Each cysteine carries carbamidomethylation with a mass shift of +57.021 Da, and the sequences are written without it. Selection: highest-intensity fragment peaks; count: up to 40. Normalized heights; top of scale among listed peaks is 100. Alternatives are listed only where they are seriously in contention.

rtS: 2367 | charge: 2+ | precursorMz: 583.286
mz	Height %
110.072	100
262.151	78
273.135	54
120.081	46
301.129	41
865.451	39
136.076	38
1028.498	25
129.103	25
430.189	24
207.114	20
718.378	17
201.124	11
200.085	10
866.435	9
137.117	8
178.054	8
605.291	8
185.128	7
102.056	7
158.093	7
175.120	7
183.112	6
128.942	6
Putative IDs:
1. HYFIEVN(deam)SR (confidence 98%)
Monoisotopic mass: 1164.5564 Da
Observed mass: 1164.557 Da
Residues the ladder does not order: E5-N7
Fragment annotation:
  102.056 immonium E
  110.072 immonium H
  120.081 immonium F
  136.076 immonium Y
  158.093 y1-NH3
  175.120 y1
  262.151 y2
  273.135 a2
  301.129 b2
  430.189 b3-H2O
  605.291 y5
  718.378 y6
  865.451 y7
  1028.498 y8

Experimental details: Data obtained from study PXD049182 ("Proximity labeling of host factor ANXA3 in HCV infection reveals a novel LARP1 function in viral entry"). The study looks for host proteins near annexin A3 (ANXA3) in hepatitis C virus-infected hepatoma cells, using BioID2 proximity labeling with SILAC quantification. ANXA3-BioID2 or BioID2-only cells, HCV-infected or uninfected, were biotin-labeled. Sample details: organism: Homo sapiens; hepatitis C virus; strain: Huh7.5; material: cell lysate streptavidin pull-down; extract: biotinylated proteins, streptavidin enrichment, in-gel trypsin digest. Digestion protease: trypsin. Setup: Q Exactive, HCD.